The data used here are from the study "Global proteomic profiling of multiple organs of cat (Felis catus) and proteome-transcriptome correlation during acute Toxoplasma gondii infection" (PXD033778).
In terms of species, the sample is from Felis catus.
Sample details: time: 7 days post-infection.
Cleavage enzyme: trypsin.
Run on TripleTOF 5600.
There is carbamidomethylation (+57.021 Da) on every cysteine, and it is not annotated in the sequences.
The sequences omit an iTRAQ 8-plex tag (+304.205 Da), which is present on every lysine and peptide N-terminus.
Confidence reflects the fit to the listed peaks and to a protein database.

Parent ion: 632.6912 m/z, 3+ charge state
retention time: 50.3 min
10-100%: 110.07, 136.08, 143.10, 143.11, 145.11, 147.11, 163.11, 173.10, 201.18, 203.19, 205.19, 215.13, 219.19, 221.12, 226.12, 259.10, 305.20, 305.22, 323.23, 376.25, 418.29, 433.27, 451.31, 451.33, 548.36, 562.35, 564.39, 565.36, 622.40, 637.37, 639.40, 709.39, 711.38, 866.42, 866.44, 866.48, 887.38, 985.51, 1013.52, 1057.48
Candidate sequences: {"IFGEDFIATFK": "99%"}
PTMs: only the fixed ones | Molecular formula: C77[13C]14H138N18[15N]2O23 | Calculated mass: 1895.0654 Da | Precursor error: -7.2 ppm | Backbone bonds with an ion: 6 of 10 | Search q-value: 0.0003 | Protein match: Heat shock protein family A (Hsp70) member 12B (HSPA12B, A0ABI8AJT4) | Position in protein: 367-377 | Precursor neutral mass: 1895.052 Da
Annotation: 418.29 = b1; 433.27 = y5-H2O++; 451.31 = y1; 565.36 = b2; 622.40 = b3; 866.44 = b5; 1013.52 = b6